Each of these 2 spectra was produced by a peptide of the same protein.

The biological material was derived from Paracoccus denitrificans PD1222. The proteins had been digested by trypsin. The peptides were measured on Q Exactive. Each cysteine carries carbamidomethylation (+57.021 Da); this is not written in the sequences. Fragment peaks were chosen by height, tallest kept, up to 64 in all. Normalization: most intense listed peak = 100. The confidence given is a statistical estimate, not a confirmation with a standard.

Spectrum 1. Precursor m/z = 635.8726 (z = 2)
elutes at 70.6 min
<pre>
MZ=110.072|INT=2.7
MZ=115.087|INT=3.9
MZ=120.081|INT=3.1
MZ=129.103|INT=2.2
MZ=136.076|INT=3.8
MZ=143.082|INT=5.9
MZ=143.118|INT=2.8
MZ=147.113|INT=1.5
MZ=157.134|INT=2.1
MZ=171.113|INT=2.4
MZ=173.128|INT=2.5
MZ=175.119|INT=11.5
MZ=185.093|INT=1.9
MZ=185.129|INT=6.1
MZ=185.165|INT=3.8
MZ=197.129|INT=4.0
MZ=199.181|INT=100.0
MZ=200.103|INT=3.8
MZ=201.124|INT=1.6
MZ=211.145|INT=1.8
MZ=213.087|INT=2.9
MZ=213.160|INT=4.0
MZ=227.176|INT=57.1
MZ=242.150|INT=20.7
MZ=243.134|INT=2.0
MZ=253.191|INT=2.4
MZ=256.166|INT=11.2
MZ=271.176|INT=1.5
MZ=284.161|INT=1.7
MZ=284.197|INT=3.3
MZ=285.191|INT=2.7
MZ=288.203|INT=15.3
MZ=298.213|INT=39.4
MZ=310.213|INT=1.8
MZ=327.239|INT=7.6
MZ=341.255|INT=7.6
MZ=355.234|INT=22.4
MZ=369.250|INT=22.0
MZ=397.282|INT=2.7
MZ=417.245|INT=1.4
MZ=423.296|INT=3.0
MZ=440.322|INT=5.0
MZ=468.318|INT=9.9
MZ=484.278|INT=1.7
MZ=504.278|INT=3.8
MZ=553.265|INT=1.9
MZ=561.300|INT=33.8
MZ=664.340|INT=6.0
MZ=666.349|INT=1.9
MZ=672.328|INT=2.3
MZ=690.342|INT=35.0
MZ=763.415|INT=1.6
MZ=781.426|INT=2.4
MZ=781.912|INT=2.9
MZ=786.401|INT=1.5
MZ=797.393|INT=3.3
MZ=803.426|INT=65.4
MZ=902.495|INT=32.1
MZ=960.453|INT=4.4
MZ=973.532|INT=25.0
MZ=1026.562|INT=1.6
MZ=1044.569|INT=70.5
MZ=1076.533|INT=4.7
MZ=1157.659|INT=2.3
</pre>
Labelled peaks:
y1 +R	175.12
y2 +I	288.20
y3 +E	417.25
y4 +S	504.28
y5 +G	561.30
y6 +E	690.34
y7 +I	803.43
y8 +V	902.50
y9 +A	973.53
y10 +A	1044.57
y11 +I	1157.66
b2 +LI	227.18
b3 +A	298.21
b4 +A	369.25
b5 +V	468.32
y2-17	271.18
y6-18	672.33
y7-17	786.40
y10-18	1026.56
a2	199.18
a4	341.26
a5	440.32
AA-28 internal	115.09
AA internal	143.08
AV-28 internal	143.12
IA-28 internal	157.13
AV internal	171.11
IA internal	185.13
VI-28 internal	185.17
VI internal	213.16
AAV internal	242.15
IE internal	243.13
IAA internal	256.17
AVI internal	284.20
IAAV internal	355.23
Rank 1: LIAAVIEGSEIR [confident]

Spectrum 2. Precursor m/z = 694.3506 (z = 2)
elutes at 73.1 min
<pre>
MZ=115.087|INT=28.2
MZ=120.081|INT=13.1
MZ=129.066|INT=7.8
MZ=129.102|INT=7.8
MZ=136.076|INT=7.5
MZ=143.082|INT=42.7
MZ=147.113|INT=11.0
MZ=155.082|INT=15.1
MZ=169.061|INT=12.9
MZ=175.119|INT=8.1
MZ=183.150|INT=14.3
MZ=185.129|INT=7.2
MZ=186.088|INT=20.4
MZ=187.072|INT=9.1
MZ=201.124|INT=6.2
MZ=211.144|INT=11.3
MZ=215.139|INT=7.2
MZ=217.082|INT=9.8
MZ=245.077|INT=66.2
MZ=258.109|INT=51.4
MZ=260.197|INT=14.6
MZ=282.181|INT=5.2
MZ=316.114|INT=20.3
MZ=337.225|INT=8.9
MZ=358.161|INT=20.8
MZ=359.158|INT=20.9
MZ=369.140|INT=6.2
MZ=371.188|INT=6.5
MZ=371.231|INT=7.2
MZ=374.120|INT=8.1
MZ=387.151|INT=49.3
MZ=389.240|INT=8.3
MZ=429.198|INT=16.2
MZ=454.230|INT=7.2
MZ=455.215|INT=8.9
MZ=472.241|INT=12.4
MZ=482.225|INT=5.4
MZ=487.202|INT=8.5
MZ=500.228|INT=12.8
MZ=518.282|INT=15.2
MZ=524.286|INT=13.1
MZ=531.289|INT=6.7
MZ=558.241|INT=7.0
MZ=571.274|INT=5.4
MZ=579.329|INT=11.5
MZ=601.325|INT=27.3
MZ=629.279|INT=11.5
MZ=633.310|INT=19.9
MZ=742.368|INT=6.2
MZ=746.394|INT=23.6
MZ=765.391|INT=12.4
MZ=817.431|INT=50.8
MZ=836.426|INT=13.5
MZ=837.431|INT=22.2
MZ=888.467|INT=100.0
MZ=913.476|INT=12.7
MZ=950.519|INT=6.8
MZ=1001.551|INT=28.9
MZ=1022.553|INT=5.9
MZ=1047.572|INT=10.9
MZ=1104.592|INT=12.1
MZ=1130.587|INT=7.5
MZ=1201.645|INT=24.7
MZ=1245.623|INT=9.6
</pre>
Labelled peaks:
y1 +K	147.11
y2 +L	260.20
y3 +E	389.24
y4 +E	518.28
y5 +D	633.31
y6 +L	746.39
y7 +A	817.43
y8 +A	888.47
y9 +I	1001.55
y10 +E	1130.59
y11 +D	1245.62
b2 +AA	143.08
b3 +D	258.11
b4 +E	387.15
b6 +IA	571.27
y1-18	129.10
y3-18	371.23
b4-18	369.14
b5-18	482.23
a2	115.09
a4	359.16
IA internal	185.13
AD internal	187.07
DE-28 internal	217.08
DE internal	245.08
ADE internal	316.11
DEI internal	358.16
DEE internal	374.12
ADEI internal	429.20
LDEE internal	487.20
Rank 1: AADEIAALDEELK [confident]

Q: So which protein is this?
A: High-affinity zinc uptake system protein ZnuA (znuA, A1B9L0).

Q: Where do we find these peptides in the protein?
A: AADEIAALDEELK (195-207), LIAAVIEGSEIR (278-289).

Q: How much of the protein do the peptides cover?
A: 25 of 326 residues; coverage 8%.